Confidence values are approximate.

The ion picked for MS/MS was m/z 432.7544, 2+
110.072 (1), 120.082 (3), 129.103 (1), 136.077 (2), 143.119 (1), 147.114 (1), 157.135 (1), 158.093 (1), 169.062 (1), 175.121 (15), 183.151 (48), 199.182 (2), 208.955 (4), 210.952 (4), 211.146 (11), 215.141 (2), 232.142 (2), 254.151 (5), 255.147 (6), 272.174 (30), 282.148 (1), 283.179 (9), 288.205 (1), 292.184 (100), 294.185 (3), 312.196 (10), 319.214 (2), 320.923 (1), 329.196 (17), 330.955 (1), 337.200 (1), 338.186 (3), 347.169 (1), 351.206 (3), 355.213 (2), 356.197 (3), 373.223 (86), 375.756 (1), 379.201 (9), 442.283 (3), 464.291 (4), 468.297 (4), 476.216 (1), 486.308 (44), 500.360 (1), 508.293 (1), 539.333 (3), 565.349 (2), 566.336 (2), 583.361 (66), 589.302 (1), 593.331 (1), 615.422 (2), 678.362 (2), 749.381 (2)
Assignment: (pyro)-QGLPITPR (prob. 99%)
Monoisotopic mass: 863.4865 Da
Error: +8.9 ppm
Source protein: BTB/POZ domain-containing protein 6 (BTBD6, Q96KE9)
Residues: 316-323
Taxon: Homo sapiens
Neutral mass: 863.494 Da
Order not fixed by the main ion series: Q1-G2
Ions assigned: 175.121 y1, 272.174 y2, 373.223 y3, 486.308 y4, 583.361 y5, 292.184 y5 2+, 169.062 b2, 282.148 b3, 379.201 b4, 593.331 b6, 158.093 y1-NH3, 255.147 y2-NH3, 355.213 y3-H2O, 356.197 y3-NH3, 468.297 y4-H2O, 565.349 y5-H2O, 566.336 y5-NH3, 283.179 y5-H2O 2+, 254.151 a3, 351.206 a4, 183.151 internal LP-CO, 211.146 internal LP, 215.141 internal IT, 294.185 internal PIT-H2O, 312.196 internal PIT

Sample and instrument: The sample was prepared from Homo sapiens. The protease used was trypsin. Fragmentation mode: HCD.